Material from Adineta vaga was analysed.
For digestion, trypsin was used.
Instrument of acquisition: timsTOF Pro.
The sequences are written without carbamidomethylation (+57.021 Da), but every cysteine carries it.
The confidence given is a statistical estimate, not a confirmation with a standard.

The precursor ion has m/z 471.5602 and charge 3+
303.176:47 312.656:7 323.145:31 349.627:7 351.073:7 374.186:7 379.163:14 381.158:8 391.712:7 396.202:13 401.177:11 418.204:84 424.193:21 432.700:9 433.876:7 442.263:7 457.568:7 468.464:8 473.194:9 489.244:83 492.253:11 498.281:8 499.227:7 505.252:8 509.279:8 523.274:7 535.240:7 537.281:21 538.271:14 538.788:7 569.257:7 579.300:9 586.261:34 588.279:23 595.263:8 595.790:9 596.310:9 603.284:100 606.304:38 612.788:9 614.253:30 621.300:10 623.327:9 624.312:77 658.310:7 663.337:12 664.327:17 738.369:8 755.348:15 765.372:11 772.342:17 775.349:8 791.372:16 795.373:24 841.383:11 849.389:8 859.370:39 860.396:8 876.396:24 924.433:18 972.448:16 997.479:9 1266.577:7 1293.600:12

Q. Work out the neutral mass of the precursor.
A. Using (m/z − 1.00728) × 3, the mass is 1411.659 Da.

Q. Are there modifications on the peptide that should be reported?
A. None.

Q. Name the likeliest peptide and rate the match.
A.
- TANHISWNADGAR [0.99]

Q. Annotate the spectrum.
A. {"y3": 303.176, "b6++": 312.656, "ANH internal": 323.145, "a4": 396.202, "y4-NH3": 401.177, "y4": 418.204, "b4": 424.193, "y5": 489.244, "b5": 537.281, "y6-NH3": 586.261, "y6": 603.284, "b6-H2O": 606.304, "b6": 624.312, "y7-NH3": 772.342, "y8-NH3": 859.370, "y8": 876.396, "b8": 924.433, "y9-NH3": 972.448, "y12-H2O": 1293.600}

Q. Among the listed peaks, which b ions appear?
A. b4, b5, b6 and b8.

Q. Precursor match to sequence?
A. The expected m/z is 471.5604, making the error -0.4 ppm.

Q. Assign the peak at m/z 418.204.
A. It is y4 at m/z 418.204: the last 4 residues (DGAR), charge 1+.